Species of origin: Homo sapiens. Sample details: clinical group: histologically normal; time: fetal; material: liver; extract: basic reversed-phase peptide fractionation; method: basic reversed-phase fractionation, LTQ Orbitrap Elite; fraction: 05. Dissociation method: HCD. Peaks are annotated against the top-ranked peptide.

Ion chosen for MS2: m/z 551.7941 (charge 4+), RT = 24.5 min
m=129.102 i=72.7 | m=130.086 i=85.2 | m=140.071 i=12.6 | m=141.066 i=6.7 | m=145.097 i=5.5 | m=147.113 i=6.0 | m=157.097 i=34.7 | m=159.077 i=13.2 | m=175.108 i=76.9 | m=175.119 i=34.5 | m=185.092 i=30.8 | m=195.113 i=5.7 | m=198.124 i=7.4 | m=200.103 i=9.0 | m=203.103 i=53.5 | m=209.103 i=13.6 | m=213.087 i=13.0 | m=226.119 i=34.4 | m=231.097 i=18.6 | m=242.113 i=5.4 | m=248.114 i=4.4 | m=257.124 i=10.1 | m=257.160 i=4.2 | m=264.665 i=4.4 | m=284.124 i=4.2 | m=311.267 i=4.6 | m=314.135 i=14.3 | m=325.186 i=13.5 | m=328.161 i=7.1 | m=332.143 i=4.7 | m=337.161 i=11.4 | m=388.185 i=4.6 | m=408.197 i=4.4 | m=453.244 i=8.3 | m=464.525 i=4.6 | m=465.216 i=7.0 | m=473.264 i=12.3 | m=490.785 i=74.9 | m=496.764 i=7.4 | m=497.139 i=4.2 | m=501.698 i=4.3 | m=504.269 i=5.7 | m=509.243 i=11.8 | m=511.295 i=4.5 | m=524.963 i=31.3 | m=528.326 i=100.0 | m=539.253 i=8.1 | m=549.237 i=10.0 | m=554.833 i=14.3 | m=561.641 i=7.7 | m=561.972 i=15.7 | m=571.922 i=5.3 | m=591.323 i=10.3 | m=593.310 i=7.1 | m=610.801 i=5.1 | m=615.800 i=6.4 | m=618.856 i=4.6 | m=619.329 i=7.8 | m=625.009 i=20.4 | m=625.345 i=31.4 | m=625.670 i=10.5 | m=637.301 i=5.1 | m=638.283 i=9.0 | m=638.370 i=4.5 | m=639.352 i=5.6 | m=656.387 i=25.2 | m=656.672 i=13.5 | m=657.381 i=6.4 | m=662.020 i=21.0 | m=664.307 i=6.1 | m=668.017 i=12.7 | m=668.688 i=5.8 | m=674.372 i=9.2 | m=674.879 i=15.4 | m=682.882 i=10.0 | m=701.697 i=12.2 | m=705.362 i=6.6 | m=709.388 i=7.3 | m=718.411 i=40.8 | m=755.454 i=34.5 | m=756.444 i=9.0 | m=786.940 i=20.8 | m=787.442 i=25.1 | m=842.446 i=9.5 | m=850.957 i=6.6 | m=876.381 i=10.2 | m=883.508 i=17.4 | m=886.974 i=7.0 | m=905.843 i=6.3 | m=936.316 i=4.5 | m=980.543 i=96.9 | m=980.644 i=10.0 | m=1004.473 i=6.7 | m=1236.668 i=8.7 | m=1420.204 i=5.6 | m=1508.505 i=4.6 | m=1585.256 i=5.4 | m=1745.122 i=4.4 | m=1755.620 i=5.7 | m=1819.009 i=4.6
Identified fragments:
mz,ion
175.119,y_1
528.326,y_4
264.665,y_4++
656.387,y_5
755.454,y_6
883.508,y_7
490.785,y_8++
554.833,y_9++
618.856,y_11++
682.882,y_12++
718.411,y_13++
786.940,y_14++
524.963,y_14+++
850.957,y_15++
591.323,y_16+++
625.009,y_17+++
668.017,y_18+++
701.697,y_19+++
203.103,b_2
332.143,b_3
511.295,y_4-NH3
639.352,y_5-NH3
674.372,y_12-NH3++
842.446,y_15-NH3++
185.092,b_2-H2O
314.135,b_3-H2O
175.108,a_2
198.124,int. PQ-CO
200.103,int. AQ
209.103,int. HA
213.087,int. TE-H2O
226.119,int. PQ
231.097,int. TE
257.124,int. AQG
257.160,int. QK
325.186,int. PQV
328.161,int. AQGA
337.161,int. AQH
408.197,int. AQHA
453.244,int. PQVQ
625.345,y_17+++ isotope
787.442,y_14++ isotope
Proposed sequence: TTETAQHAQGAKPQVQPQKR
P(correct): 99%
Cleavages seen: 16 of 19 | Protein's organism: Homo sapiens | Measured neutral mass: 2203.147 Da